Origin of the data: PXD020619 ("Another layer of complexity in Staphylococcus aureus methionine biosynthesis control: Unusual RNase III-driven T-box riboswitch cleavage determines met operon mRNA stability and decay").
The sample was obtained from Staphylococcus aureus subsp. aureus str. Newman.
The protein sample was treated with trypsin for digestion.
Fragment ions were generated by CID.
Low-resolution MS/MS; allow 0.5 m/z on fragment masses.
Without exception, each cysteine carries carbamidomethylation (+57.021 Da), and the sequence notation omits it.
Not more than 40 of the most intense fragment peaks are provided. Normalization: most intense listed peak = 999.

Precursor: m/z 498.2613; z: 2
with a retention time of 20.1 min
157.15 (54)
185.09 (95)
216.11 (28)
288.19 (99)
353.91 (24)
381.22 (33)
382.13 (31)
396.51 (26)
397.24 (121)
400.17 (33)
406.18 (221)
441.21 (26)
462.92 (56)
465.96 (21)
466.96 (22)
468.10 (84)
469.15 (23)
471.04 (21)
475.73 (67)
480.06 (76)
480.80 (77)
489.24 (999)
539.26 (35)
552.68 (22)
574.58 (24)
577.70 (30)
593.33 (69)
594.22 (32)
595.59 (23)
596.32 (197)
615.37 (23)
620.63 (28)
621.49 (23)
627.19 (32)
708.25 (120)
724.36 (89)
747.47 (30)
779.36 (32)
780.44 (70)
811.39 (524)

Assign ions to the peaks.
a2+ at 157.15, b2+ at 185.09, y3+ at 381.22, y8-H2O++ at 397.24, b4+ at 400.17, y8++ at 406.18, y9++ at 462.92, y4+ at 468.10, y4+ iso1 at 469.15, prec-H2O++ at 489.24, y5+ at 539.26, y6+ at 596.32, b7+ at 615.37, y7+ at 724.36, y8+ at 811.39

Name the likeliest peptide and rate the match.
ALSQGASSFK (99%)